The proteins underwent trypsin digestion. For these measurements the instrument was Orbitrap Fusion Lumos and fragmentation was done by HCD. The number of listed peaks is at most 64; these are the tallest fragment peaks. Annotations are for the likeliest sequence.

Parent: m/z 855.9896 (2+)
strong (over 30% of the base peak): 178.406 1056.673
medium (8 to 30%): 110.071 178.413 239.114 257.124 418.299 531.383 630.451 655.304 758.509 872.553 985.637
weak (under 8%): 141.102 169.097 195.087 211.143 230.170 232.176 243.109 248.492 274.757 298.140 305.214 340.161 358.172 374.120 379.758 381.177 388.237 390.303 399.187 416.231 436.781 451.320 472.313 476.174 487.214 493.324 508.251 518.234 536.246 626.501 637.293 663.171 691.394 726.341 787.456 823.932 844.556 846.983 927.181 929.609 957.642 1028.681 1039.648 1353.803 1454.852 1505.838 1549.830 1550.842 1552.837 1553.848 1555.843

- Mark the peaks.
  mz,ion
257.12,y2
358.17,y3
487.21,y4
655.30,y6
726.34,y7
418.30,b1
531.38,b2
630.45,b3
758.51,b4
872.55,b5
985.64,b6
1056.67,b7
1353.80,b10
1454.85,b11
239.11,y2-H2O
340.16,y3-H2O
637.29,y6-H2O
1039.65,b7-NH3
787.46,b12-H2O^2
390.30,a1
844.56,a5
957.64,a6
1028.68,a7
846.98,p-H2O^2
141.10,internal AP-CO
169.10,internal AP
243.11,internal QN
298.14,internal PAE
399.19,internal PAET
536.25,internal PAETH
110.07,imm H
305.21,intact tag

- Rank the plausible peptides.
  (+304.21)-LLVQNLAPAETHT, 0.99

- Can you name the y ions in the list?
  y2, y3, y4, y6 and y7.